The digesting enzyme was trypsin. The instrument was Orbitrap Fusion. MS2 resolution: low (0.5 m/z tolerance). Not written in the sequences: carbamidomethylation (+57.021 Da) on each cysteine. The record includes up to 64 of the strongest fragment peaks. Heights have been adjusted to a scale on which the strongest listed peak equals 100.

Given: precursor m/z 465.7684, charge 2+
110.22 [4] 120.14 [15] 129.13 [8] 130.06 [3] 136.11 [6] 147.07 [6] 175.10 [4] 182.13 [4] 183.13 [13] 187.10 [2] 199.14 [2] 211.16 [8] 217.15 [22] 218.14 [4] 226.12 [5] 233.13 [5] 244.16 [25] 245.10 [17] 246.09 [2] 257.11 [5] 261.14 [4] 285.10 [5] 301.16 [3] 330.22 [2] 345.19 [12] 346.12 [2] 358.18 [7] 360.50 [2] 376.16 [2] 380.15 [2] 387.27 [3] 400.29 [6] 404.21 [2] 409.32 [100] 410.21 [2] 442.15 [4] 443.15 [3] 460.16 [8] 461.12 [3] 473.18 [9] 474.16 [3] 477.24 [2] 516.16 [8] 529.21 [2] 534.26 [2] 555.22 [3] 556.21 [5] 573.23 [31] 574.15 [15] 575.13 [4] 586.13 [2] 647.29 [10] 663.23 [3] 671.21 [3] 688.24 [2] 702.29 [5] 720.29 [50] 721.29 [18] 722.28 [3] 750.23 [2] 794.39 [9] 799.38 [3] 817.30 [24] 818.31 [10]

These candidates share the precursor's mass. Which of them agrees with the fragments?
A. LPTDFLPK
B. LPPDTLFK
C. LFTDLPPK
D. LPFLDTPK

D = LPFLDTPK.

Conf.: very strong, 99%
Peak annotations: 120.14 = imm F, 129.13 = y1-H2O, 147.07 = y1, 183.13 = a2, 211.16 = b2, 226.12 = y2-H2O, 244.16 = y2, 330.22 = a3, 345.19 = y3, 358.18 = b3, 409.32 = y7 2+, 442.15 = y4-H2O, 460.16 = y4, 461.12 = y4 M+1, 555.22 = y5-H2O, 573.23 = y5, 574.15 = y5 M+1, 702.29 = y6-H2O, 720.29 = y6, 721.29 = y6 M+1, 799.38 = y7-H2O, 817.30 = y7, 818.31 = y7 M+1